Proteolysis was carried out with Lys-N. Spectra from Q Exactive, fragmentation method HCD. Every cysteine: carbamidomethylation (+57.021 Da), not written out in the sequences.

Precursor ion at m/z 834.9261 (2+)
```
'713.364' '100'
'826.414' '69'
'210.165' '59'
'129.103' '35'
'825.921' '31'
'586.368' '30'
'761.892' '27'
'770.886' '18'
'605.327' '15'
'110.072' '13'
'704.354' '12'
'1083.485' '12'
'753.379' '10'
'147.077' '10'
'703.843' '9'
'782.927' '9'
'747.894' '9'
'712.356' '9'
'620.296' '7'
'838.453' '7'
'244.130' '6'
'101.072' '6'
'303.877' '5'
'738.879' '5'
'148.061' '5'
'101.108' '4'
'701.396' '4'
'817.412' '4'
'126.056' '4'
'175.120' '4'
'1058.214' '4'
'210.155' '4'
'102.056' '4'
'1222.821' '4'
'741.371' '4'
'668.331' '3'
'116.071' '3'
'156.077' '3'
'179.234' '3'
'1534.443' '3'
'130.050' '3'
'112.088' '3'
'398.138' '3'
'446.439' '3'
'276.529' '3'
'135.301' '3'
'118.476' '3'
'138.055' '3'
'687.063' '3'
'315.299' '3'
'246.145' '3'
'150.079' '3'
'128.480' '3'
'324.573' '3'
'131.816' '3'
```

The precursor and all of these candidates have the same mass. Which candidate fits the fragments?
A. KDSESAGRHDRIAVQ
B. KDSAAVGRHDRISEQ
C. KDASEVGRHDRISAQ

A, peptide KDSESAGRHDRIAVQ. A count of matched b and y ions gives 12 for A, 5 for B and 6 for C.

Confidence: almost certain, 99%
Matched peaks:
y13²⁺: 713.364
prec-NH3²⁺: 826.414
prec-H2O²⁺: 825.921
y5: 586.368
b14²⁺: 761.892
y11²⁺: 605.327
imm H: 110.072
y13-H2O²⁺: 704.354
b10: 1083.485
b14-NH3²⁺: 753.379
y1: 147.077
b13-NH3²⁺: 703.843
b13²⁺: 712.356
b11²⁺: 620.296
y7: 838.453
b2: 244.130
imm Q: 101.072
a1: 101.108
y6: 701.396
imm E: 102.056
b12-NH3²⁺: 668.331
y1-NH3: 130.050
imm R-NH3: 112.088
y2: 246.145